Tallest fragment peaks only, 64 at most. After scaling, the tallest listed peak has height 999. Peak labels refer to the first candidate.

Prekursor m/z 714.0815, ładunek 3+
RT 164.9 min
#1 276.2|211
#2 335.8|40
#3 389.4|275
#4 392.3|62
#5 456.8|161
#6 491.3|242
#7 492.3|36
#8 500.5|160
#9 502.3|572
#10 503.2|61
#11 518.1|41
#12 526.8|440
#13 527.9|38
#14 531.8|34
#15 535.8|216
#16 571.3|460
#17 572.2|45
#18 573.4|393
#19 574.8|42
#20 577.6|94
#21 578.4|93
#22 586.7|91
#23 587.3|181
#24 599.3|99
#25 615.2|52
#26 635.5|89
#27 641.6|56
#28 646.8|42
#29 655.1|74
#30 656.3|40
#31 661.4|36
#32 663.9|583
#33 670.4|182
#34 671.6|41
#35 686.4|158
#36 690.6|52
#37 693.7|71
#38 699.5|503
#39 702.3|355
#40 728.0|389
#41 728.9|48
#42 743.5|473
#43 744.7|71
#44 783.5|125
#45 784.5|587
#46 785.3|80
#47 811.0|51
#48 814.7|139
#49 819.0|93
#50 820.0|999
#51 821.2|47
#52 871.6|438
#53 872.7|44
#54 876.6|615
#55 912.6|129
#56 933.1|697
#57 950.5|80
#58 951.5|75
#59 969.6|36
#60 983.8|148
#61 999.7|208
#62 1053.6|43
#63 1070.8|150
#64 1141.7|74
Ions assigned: 276.2 [y2], 389.4 [y3], 456.8 [b7++], 502.3 [y4], 503.2 [y4 isotope], 535.8 [y11++], 571.3 [y12++ or b10++], 573.4 [y5], 599.3 [b4], 615.2 [y13++], 635.5 [b11++], 655.1 [b12-H2O++], 663.9 [b12++], 670.4 [b5], 671.6 [b5 isotope], 686.4 [y6], 690.6 [b13-H2O++], 699.5 [b13++], 728.0 [b14++], 743.5 [y7], 783.5 [b6], 784.5 [b15++], 811.0 [b16-H2O++], 814.7 [y8], 820.0 [b16++], 871.6 [y9], 872.7 [y9 isotope], 876.6 [b17++], 912.6 [b7], 933.1 [b18++], 983.8 [b19++], 999.7 [y10 or b8], 1070.8 [y11 or b9]
Ranked matches:
#1 (tmt)-NALAAIESAAQGAGLALITR, 99%
Mods: a TMT 6/10/11-plex tag on the N-terminus
Chemical formula: C90[13C]4H163N26[15N]O29
Matched intensity: 76%
Protein: Uncharacterized protein (PAPYR_165, A0ABQ8UV15)
Protein positions: 198-217

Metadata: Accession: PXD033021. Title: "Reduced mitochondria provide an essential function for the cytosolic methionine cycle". Organism(s): Paratrimastix pyriformis. Experimental condition: material: cells; tmt channels: differential centrifugation subcellular fractions (LOPIT). For digestion, trypsin was used. The fragmentation method was CID, and the measurements were made on Orbitrap Fusion. MS2 resolution: low (0.5 m/z tolerance).